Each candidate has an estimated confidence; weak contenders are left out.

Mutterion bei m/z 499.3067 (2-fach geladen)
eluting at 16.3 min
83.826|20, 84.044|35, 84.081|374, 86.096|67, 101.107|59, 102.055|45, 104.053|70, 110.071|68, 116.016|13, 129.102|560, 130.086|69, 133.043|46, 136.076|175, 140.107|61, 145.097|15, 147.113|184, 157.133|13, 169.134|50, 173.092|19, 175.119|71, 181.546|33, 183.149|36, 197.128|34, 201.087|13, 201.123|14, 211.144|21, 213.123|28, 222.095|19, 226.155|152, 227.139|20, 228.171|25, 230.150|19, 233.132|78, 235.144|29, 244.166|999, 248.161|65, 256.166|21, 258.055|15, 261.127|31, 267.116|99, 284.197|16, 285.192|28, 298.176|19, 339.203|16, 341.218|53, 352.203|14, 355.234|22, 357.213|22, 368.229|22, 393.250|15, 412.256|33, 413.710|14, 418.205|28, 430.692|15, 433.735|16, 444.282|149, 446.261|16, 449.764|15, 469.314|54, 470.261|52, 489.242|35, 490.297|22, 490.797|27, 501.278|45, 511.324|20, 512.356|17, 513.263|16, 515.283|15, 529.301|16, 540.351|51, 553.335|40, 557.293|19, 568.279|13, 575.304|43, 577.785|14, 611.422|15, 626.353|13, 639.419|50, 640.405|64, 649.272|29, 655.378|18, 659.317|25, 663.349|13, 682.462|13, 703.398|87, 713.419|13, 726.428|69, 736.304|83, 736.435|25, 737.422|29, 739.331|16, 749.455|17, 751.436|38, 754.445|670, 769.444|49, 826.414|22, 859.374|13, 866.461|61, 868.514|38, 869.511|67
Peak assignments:
147.11 y1
244.17 y2
529.30 y5
713.42 y6
357.21 y6(2+)
869.51 y8
285.19 b3
469.31 b4
540.35 b5
639.42 b6
754.45 b7
129.10 y1-18
130.09 y1-17
227.14 y2-17
226.16 b4-18(2+)
736.44 b7-18
737.42 b7-17
101.11 a1
512.36 a5
611.42 a6
490.30 prec-18(2+)
490.80 prec-17(2+)
228.17 int. K[+56.0262]A-28
256.17 int. K[+56.0262]A
284.20 int. VK[+56.0262]
341.22 int. GVK[+56.0262]
355.23 int. VK[+56.0262]A
412.26 int. GVK[+56.0262]A
470.26 int. K[+56.0262]AVD
84.08 K-17 immonium
Leading candidate: KGVK[+56.0262]AVDPK - 0.90
Mods: propionylation on K4
Molecular formula: C45H80N12O13
Theoretical neutral mass: 996.5968 Da
Matched intensity: 59%
Backbone bonds with an ion: 7 of 8
Protein's organism: Homo sapiens
Order not fixed by the main ion series: G2-V3

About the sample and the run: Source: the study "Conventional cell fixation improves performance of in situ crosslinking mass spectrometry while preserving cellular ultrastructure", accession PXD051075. Organisms in this study: Escherichia coli and Homo sapiens. The study tests whether pre-fixing cells with 4% formaldehyde, optionally followed by Triton X-100 permeabilization, preserves cell structure and improves in situ protein labeling and crosslinking for crosslinking mass spectrometry. These runs are monovalent NHS-ester labeling experiments in A549 lung carcinoma cells, comparing live cells with formaldehyde-fixed and fixed plus permeabilized cells, to measure the percent of the proteome labeled. Sample conditions: strain: A549; material: cells; treatment: no fixation; dose: 1 mM labeling reagent; time: 30 min labeling; medium: Ham's F-12K with 10% FBS. Protease for the digest: trypsin. MS/MS on Orbitrap Eclipse, fragmentation by HCD.